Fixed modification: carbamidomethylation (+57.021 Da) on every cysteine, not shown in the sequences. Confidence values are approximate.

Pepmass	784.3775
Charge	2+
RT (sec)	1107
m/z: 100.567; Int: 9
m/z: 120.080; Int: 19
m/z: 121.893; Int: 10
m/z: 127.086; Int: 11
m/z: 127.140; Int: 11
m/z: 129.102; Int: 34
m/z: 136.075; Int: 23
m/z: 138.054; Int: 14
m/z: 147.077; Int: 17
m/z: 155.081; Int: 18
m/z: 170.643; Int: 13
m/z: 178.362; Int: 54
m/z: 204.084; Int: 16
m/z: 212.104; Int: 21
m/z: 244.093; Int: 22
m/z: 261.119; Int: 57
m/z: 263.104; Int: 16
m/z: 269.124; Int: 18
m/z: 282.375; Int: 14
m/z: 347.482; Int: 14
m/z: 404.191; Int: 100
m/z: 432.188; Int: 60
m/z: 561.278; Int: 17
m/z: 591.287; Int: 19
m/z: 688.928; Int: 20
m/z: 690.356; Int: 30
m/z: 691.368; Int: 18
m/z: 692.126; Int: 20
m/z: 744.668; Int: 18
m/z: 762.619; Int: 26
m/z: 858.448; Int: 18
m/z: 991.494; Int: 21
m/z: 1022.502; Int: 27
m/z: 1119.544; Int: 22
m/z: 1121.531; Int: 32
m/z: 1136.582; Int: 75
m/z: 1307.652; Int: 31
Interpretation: GPGGYPGGIHEVSVNQ - 90%
Molecular formula: C68H102N20O23; Theoretical neutral mass: 1566.7427 Da; Mass error: -1.4 ppm; Intensity explained: 59%; Bonds covered: 7 of 15; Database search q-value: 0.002; Termini: one end was not made by the enzyme
Matched peaks: 147.077 -> y1; 261.119 -> y2; 1136.582 -> y11; 155.081 -> b2; 212.104 -> b3; 269.124 -> b4; 432.188 -> b5; 1121.531 -> b12; 561.278 -> b12++; 1307.652 -> b14; 244.093 -> y2-NH3; 1022.502 -> y10-NH3; 1119.544 -> y11-NH3; 127.086 -> a2; 404.191 -> a5; 591.287 -> int PGGIHE; 136.075 -> imm. Y

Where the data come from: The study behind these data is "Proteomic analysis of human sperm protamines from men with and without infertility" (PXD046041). The sample was sourced from Homo sapiens. The sample: material: sperm; extract: acid-extracted protamines, gel bands of protamine 1 and 2. Peptides were produced with chymotrypsin as the protease. Source instrument: Orbitrap Fusion Lumos.